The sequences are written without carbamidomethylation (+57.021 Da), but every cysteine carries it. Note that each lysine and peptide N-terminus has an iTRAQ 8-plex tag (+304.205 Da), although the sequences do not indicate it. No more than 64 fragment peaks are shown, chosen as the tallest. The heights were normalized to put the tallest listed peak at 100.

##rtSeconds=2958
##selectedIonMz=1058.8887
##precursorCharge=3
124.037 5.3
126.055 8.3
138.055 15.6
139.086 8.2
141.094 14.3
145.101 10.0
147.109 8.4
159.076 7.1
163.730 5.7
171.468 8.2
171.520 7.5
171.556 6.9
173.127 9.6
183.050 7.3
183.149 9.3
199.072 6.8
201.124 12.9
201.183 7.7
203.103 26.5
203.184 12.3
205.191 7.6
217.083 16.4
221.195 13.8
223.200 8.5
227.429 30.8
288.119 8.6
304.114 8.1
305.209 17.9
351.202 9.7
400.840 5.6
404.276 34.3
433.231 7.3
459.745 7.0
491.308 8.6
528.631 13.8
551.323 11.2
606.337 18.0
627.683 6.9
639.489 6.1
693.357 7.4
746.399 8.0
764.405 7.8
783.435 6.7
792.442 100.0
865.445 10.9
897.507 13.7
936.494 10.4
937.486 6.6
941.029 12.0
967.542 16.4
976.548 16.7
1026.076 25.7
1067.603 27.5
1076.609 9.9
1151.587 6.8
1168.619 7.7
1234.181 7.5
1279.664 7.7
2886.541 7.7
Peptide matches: {"VSDSATASQKPISAVTVTDAFASESP": "confident, 99%"}
Molecular formula: C123[13C]14H224N34[15N]2O49 | Monoisotopic mass: 3173.6553 Da | Matched intensity: 61% | Backbone bonds with an ion: 16 of 25 | Protein match: Golgi reassembly stacking protein 2 (GORASP2, A0A452EKD0) | Measured neutral mass: 3173.644 Da | Residues whose order the peaks leave open: S8-Q9, P11-I12, V17-D19, A20-E24, S25-P26
Annotation: 159.076 (int SA); 173.127 (int IS-CO); 199.072 (int TD-H2O); 201.124 (int IS); 203.103 (y2); 217.083 (int TD); 288.119 (int TDA); 304.114 (int SES); 305.209 (intact tag); 404.276 (b1); 491.308 (b2); 606.337 (b3); 693.357 (b4); 746.399 (b5-H2O); 764.405 (b5); 783.435 (b10-H2O^2+); 792.442 (b10^2+); 865.445 (b6); 897.507 (b12^2+); 936.494 (b7); 941.029 (b13^2+); 967.542 (b14-H2O^2+); 976.548 (b14^2+); 1026.076 (b15^2+); 1067.603 (b16-H2O^2+); 1076.609 (b16^2+); 1151.587 (b9); 1234.181 (b19^2+)

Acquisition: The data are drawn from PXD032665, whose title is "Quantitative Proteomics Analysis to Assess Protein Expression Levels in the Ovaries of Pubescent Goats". The biological source of the sample is Capra hircus. Conditions of this sample: strain: Anhui white goat; material: ovary; itraq mix: prepubertal and pubertal ovaries. The protein sample was treated with trypsin for digestion. MS/MS acquired on Q Exactive HF.